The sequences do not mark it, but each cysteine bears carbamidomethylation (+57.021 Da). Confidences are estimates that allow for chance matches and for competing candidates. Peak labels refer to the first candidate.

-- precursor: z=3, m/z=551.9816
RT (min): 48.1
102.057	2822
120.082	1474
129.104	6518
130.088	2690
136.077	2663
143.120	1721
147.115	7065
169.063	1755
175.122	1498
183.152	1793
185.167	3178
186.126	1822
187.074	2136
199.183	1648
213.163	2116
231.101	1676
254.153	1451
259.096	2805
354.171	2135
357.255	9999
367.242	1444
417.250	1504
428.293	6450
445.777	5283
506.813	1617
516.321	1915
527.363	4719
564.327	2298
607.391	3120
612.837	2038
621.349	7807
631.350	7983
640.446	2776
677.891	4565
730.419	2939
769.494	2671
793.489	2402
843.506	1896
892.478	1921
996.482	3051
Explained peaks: 102.057 [a1], 129.104 [y1-H2O], 130.088 [y1-NH3], 147.115 [y1], 169.063 [b2-H2O], 185.167 [internal LV-CO], 187.074 [b2], 213.163 [internal LV], 357.255 [y3], 428.293 [y4], 506.813 [y9++], 527.363 [y5], 564.327 [y10++], 612.837 [y11-NH3++], 621.349 [y11++], 640.446 [y6], 677.891 [y12++], 769.494 [y7], 996.482 [b9-H2O]
Proposed peptides: {"EGLLNDDKELVAPIK": 0.99}
Mods: none
Formula: C73H124N18O25
Theoretical neutral mass: 1652.8985 Da
Mass error: +14.8 ppm
Cleavages seen: 11 of 14
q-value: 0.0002
Protein: serine-type D-Ala-D-Ala carboxypeptidase (CKN69_02330, A0A2R8A463)
Observed mass: 1652.923 Da
Residues the ladder does not order: E1-G2, D7-K8, P13-I14

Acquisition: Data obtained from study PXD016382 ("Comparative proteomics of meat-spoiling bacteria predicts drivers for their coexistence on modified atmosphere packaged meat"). Recorded for this sample: material: bacterial cells; medium: meat simulation medium; time: exponential growth phase. Digested with trypsin. Instrument: Q Exactive HF-X, HCD.